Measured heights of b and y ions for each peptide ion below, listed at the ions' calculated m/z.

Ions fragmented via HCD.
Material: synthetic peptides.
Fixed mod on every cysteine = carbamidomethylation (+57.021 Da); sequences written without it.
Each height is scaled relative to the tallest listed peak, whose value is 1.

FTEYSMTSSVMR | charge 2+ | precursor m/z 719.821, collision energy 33
175.119  0.16 "y1"
249.123  0.27 "b2"
306.159  0.08 "y2"
378.166  0.15 "b3"
405.228  0.05 "y3"
492.260  0.11 "y4"
579.292  0.26 "y5"
628.261  0.02 "b5"
680.340  0.52 "y6"
811.380  0.48 "y7"
898.412  1.00 "y8"
1061.475  0.72 "y9"
1190.518  0.52 "y10"
1291.566  0.10 "y11"

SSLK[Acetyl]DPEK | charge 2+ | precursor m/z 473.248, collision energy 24
147.113  0.11 "y1"
175.071  0.39 "b2"
276.155  0.03 "y2"
288.155  0.04 "b3"
329.674  0.02 "y5^2+"
373.208  0.62 "y3"
386.216  0.71 "y6^2+"
429.732  0.27 "y7^2+"
458.261  0.09 "b4"
488.235  0.37 "y4"
573.288  0.15 "b5"
658.341  1.00 "y5"
771.425  0.88 "y6"
799.383  0.04 "b7"
858.457  0.10 "y7"

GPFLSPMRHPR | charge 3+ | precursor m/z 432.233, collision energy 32
155.081  0.20 "b2"
175.119  0.05 "y1"
272.172  0.05 "y2"
302.150  0.05 "b3"
397.216  0.10 "y6^2+"
409.231  0.04 "y3"
440.732  0.31 "y7^2+"
497.274  0.55 "y8^2+"
570.808  1.00 "y9^2+"
619.335  0.02 "y10^2+"

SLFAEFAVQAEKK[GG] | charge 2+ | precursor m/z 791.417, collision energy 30
201.123  0.77 "b2"
261.156  0.47 "y1"
348.192  0.73 "b3"
389.251  0.63 "y2"
419.229  0.27 "b4"
518.293  0.35 "y3"
548.271  0.34 "b5"
589.330  0.68 "y4"
691.359  0.16 "y11^2+"
695.340  0.12 "b6"
717.389  0.66 "y5"
766.377  0.18 "b7"
816.457  0.94 "y6"
865.445  0.07 "b8"
887.495  0.94 "y7"
1034.563  1.00 "y8"
1163.605  0.55 "y9"
1234.643  0.49 "y10"
1381.711  0.14 "y11"

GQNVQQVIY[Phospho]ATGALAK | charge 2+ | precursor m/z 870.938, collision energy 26
147.113  0.07 "y1"
186.087  0.24 "b2"
218.150  0.12 "y2"
300.130  0.48 "b3"
331.234  0.16 "y3"
399.199  0.55 "b4"
402.271  0.04 "y4"
459.293  0.16 "y5"
527.257  0.14 "b5"
560.340  0.20 "y6"
607.813  0.01 "y11^2+"
631.377  0.26 "y7"
655.316  0.19 "b6"
671.842  0.16 "y12^2+"
721.376  0.05 "y13^2+"
754.384  0.23 "b7"
778.398  0.10 "y14^2+"
867.468  0.10 "b8"
874.407  0.62 "y8"
987.491  1.00 "y9"
1086.559  0.94 "y10"
1110.498  0.05 "b9"
1181.535  0.04 "b10"
1214.618  0.38 "y11"
1282.583  0.04 "b11"
1342.677  0.19 "y12"
1410.641  0.05 "b13"
1441.745  0.13 "y13"
1555.788  0.06 "y14"

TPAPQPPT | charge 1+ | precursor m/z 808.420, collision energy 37
199.108  0.10 "b2"
217.118  0.34 "y2"
270.145  0.12 "b3"
314.171  1.00 "y3"
367.198  0.05 "b4"
495.256  0.06 "b5"
539.282  0.01 "y5"

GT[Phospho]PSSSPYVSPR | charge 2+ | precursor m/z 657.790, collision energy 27
175.119  0.02 "y1"
239.043  0.02 "b2"
272.172  0.06 "y2"
359.204  0.19 "y3"
359.698  0.02 "y6^2+"
423.128  0.03 "b4"
458.272  0.02 "y4"
538.772  1.00 "y10^2+"
718.388  0.49 "y6"
805.420  0.18 "y7"
892.452  0.27 "y8"
979.484  0.18 "y9"
1076.537  0.10 "y10"